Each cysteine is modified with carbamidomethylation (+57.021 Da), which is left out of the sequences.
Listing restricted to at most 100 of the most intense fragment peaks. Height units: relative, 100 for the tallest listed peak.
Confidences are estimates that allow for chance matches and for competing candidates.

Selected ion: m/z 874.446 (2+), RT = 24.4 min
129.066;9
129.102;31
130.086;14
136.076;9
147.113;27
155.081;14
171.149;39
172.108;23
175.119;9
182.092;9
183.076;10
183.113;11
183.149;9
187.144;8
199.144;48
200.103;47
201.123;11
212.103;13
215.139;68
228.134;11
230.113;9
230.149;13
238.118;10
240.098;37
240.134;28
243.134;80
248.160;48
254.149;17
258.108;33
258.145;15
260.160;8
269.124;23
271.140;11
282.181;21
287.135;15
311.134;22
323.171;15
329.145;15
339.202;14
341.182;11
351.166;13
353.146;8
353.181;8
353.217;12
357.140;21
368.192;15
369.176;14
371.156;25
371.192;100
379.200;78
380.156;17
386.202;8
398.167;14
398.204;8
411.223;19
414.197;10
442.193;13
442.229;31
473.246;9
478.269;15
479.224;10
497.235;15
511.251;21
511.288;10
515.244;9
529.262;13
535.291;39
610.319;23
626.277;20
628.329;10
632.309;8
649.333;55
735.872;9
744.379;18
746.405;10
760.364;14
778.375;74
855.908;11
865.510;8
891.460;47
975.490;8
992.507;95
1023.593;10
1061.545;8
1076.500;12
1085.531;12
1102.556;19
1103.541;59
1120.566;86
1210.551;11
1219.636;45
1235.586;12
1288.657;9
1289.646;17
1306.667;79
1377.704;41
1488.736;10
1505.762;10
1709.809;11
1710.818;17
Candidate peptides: {"LEQASVQTIENGVMTK": "99%"}
Elemental formula: C73H126N20O27S
Calculated mass: 1746.8822 Da
Bond coverage: 14 of 15
Organism: Acetivibrio thermocellus
Neutral mass: 1746.877 Da
Order not fixed by the main ion series: L1-E2
What each peak is:
b3 371.192
y9 992.507
y10 1120.566
b2 243.134
y12 1306.667
y3 379.200
y7 778.375
a2 215.139
y10-NH3 1103.541
y6 649.333
y2 248.160
y8 891.460
int(QA) 200.103
y11 1219.636
y13 1377.704
y5 535.291
int(EQ-H2O) 240.098
int(EQ) 258.108
y1-H2O 129.102
b4 442.229
int(ASV-H2O) 240.134
y1 147.113
int(QAS-H2O) 269.124
y11++ 610.319
int(QA-CO) 172.108
int(EQA-H2O) 311.134
b5-H2O 511.251
y10-H2O 1102.556
y14-H2O++ 744.379
y12-NH3 1289.646
int(EQA) 329.145
int(QAS) 287.135
int(ASV) 258.145
y4 478.269
y1-NH3 130.086
y7-H2O 760.364
int(QT-H2O) 212.103
y2-H2O 230.149
b5 529.262
int(VQ) 228.134
int(NGV) 271.140
int(IENG) 414.197
y14-NH3 1488.736
y14 1505.762
b6 628.329
y12-H2O 1288.657
int(QT) 230.113
y6-NH3 632.309
b3-H2O 353.181
int(QASV) 386.202

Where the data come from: Conditions of this sample: organism: SEM1b microbial consortium (Ruminiclostridium thermocellum, Coprothermobacter proteolyticus, Methanothermobacter thermautotrophicus and others); material: cells from culture; medium: spruce cellulose medium; time: 13 h. The peptides result from digestion with trypsin. Instrument used: Q Exactive. Fragmentation used: HCD.